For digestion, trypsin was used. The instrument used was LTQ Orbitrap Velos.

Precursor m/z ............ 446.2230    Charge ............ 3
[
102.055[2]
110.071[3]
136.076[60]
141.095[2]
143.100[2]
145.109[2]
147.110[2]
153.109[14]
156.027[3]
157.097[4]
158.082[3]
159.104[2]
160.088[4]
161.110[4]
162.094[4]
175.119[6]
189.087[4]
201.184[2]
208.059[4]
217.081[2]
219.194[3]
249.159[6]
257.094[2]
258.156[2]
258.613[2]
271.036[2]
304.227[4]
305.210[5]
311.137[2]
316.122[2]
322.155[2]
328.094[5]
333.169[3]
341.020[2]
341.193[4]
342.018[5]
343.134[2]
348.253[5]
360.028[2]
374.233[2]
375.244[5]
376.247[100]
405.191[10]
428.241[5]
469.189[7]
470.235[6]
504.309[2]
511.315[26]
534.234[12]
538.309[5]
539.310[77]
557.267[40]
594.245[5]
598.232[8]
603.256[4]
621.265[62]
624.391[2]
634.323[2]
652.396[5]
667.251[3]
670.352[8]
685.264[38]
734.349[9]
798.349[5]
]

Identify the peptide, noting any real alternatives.
#1 (+304.21)-AYISEM(+15.99)M(+15.99)R (confidence 99%)

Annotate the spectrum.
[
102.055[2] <immonium E>
110.071[3] <none>
136.076[60] <immonium Y>
141.095[2] <none>
143.100[2] <none>
145.109[2] <none>
147.110[2] <none>
153.109[14] <none>
156.027[3] <none>
157.097[4] <none>
158.082[3] <none>
159.104[2] <none>
160.088[4] <none>
161.110[4] <none>
162.094[4] <none>
175.119[6] <y1>
189.087[4] <int(SE-CO)>
201.184[2] <none>
208.059[4] <none>
217.081[2] <int(SE)>
219.194[3] <none>
249.159[6] <none>
257.094[2] <none>
258.156[2] <y2-CH4SO>
258.613[2] <none>
271.036[2] <none>
304.227[4] <none>
305.210[5] <tag ion>
311.137[2] <y5-CH4SO^2>
316.122[2] <none>
322.155[2] <y2>
328.094[5] <none>
333.169[3] <none>
341.020[2] <none>
341.193[4] <none>
342.018[5] <none>
343.134[2] <y5^2>
348.253[5] <a1>
360.028[2] <none>
374.233[2] <none>
375.244[5] <none>
376.247[100] <b1>
405.191[10] <y3-CH4SO>
428.241[5] <none>
469.189[7] <y3>
470.235[6] <none>
504.309[2] <none>
511.315[26] <a2>
534.234[12] <y4-CH4SO>
538.309[5] <none>
539.310[77] <b2>
557.267[40] <none>
594.245[5] <none>
598.232[8] <y4>
603.256[4] <none>
621.265[62] <y5-CH4SO>
624.391[2] <none>
634.323[2] <none>
652.396[5] <b3>
667.251[3] <y5-H2O>
670.352[8] <none>
685.264[38] <y5>
734.349[9] <y6-CH4SO>
798.349[5] <y6>
]

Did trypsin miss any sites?
There are none.

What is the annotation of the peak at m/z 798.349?
The ion observed at m/z 798.349 is y6. It represents the last 6 residues (ISEMMR), charge 1+.

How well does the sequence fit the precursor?
The calculated m/z equals 446.2229; accordingly, the error equals +0.2 ppm.